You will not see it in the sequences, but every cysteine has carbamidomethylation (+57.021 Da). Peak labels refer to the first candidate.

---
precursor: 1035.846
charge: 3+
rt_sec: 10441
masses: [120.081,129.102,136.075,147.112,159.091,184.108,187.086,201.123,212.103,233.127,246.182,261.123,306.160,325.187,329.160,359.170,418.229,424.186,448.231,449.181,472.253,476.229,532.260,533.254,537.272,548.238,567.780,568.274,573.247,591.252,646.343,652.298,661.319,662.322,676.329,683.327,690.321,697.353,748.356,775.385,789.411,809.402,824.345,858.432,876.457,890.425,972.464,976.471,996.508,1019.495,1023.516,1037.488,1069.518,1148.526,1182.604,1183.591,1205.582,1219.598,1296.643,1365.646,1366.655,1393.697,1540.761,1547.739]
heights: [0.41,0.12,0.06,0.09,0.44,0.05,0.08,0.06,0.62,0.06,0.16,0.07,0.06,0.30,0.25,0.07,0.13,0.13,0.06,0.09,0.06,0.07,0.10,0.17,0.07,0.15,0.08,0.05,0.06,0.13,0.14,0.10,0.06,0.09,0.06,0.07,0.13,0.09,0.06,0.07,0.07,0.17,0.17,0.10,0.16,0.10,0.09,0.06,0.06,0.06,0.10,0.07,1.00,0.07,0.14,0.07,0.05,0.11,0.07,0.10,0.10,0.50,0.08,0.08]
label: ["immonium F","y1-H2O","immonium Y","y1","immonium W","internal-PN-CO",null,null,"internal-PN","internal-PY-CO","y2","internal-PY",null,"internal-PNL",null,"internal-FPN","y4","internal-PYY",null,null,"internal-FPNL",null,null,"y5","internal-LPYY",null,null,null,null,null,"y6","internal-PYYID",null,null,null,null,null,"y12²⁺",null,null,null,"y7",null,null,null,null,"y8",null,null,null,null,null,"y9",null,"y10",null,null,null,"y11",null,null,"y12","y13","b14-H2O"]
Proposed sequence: AWLDVKPSFADTFSFPNLPYYIDGDVK
Confidence in the match: 98%
Modified residues: none | Formula: C149H209N31O42 | Theoretical neutral mass: 3104.5171 Da | Share of listed intensity explained: 63% | Bond coverage: 12 of 26 | From protein: glutathione transferase (DPMN_000405, A0A9D4MI64) | Protein positions: 44-70 | Specificity: one end was not made by the enzyme | Order not shown by the fragments: A1-S14, G24-D25

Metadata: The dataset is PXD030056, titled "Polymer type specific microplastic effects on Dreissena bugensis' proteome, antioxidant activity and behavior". Species of origin: Dreissena rostriformis bugensis. Sample conditions: material: digestive gland. The protein sample was treated with trypsin for digestion. Recorded on Q Exactive HF-X.